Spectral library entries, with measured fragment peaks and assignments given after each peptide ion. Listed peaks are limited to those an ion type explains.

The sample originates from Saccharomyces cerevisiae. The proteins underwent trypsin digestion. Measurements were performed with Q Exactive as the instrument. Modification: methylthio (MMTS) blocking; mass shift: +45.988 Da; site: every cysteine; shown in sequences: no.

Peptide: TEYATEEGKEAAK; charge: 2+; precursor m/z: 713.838
> peak(130.0856, 10.2) [y1-NH3]
> peak(136.0752, 43.8) [Imm-Y]
> peak(147.1117, 14.7) [y1]
> peak(203.1009, 53.4) [a2]
> peak(231.0956, 100.0) [b2]
> peak(394.1581, 31.6) [b3]
> peak(418.2282, 7.7) [y4]
> peak(465.1955, 8.9) [b4]
> peak(603.3420, 14.3) [y6]
> peak(732.3780, 31.6) [y7]
> peak(861.4169, 11.6) [y8]
> peak(962.4650, 49.4) [y9]
> peak(1033.5134, 45.8) [y10]
> peak(1196.5573, 33.3) [y11]
Probability correct: 99%

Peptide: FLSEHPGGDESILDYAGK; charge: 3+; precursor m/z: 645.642
> peak(136.0755, 36.9) [Imm-Y]
> peak(147.1127, 15.3) [y1]
> peak(173.1281, 8.9) [internal LS-CO]
> peak(186.1232, 14.6) [y2-H2O]
> peak(201.1222, 6.6) [internal LS]
> peak(204.1339, 35.1) [y2]
> peak(229.1178, 5.6) [internal LD]
> peak(233.1643, 100.0) [a2]
> peak(235.1181, 6.2) [internal HP]
> peak(261.1592, 17.2) [b2]
> peak(267.1079, 7.2) [internal EH]
> peak(275.1706, 24.0) [y3]
> peak(327.1313, 7.0) [internal PGGD]
> peak(336.1295, 23.6) [internal SEH-H2O]
> peak(354.1403, 43.6) [internal SEH]
> peak(438.2340, 38.0) [y4]
> peak(456.1719, 7.6) [internal PGGDE]
> peak(467.2244, 7.6) [internal LSEH]
> peak(553.2585, 33.2) [y5]
> peak(661.3141, 8.8) [y13^2]
> peak(666.3441, 62.9) [y6]
> peak(720.8421, 4.9) [y14-H2O^2]
> peak(729.8446, 8.1) [y14^2]
> peak(779.4317, 10.9) [y7]
> peak(837.8817, 20.0) [y16^2]
> peak(866.4626, 13.2) [y8]
> peak(894.4212, 6.6) [y17^2]
> peak(940.4132, 7.3) [b9]
> peak(1069.4661, 8.0) [b10]
> peak(1138.4789, 19.0) [b11-H2O]
> peak(1156.4897, 19.1) [b11]
> peak(1167.5513, 6.0) [y11]
> peak(1224.5792, 11.3) [y12]
> peak(1269.5702, 5.6) [b12]
> peak(1303.6177, 5.8) [y13-H2O]
> peak(1321.6249, 53.6) [y13]
Probability correct: 99%